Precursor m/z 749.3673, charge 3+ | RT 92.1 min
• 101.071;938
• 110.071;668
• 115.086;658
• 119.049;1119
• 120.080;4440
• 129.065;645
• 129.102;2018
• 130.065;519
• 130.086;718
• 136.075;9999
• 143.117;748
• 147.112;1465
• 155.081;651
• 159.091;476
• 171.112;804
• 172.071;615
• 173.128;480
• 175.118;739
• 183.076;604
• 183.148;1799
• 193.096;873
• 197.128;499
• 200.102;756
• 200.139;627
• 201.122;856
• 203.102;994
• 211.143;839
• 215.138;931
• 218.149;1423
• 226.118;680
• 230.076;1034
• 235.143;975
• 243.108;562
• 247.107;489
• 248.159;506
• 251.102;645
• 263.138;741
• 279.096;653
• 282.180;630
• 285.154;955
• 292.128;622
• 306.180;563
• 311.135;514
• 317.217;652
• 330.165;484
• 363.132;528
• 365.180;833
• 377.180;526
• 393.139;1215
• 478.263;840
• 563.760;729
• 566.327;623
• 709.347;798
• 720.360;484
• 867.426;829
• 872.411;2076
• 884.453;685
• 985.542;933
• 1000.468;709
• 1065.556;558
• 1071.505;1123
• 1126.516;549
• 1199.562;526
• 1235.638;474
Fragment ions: 101.071 imm. Q, 120.080 imm. F, 129.065 int. AG, 129.102 y1-18, 130.086 y1-17, 136.075 imm. Y, 143.117 a2, 147.112 y1, 171.112 b2, 172.071 int. GN, 183.148 int. PI-28, 200.102 int. QA, 200.139 y2-18, 201.122 y2-17, 211.143 int. PI, 218.149 y2, 230.076 int. DN, 235.143 int. YV-28, 243.108 int. AGN, 251.102 int. YD-28, 263.138 int. YV, 279.096 int. YD, 282.180 int. PIA, 285.154 b3, 292.128 int. YQ, 311.135 int. FY, 317.217 y3, 365.180 b4-17, 377.180 int. NYV, 393.139 int. YDN, 478.263 b5-17, 566.327 b6, 709.347 y6, 720.360 b8-17, 867.426 b9-17, 872.411 y7, 884.453 b9, 1000.468 y8, 1071.505 y9, 1199.562 y10
Leading candidate: LGNPIAGNFYQAQYDNYVAK - 0.99
Error: -0.1 ppm; Explained intensity: 75%; Bond coverage: 12 of 19; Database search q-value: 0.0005; From protein: Bm3952, isoform b (Bm1_41005, A0A0H5SCA5); Location: 204-223; Species: Brugia malayi; Precursor neutral mass: 2245.080 Da; Residues whose order the peaks leave open: L1-G2, P4-A6, G7-F9, D15-Y17

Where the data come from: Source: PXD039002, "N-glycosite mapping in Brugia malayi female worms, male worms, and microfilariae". Biological source: Brugia malayi. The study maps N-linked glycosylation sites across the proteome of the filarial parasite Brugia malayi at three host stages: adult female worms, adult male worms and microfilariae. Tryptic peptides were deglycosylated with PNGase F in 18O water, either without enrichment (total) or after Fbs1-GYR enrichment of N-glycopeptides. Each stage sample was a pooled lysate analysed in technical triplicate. The sample: material: microfilariae; time: microfilariae; treatment: PNGase F deglycosylation in 18O water; extract: total tryptic peptides (no enrichment). The proteins underwent trypsin digestion. For these measurements the instrument was Q Exactive and fragmentation was done by HCD.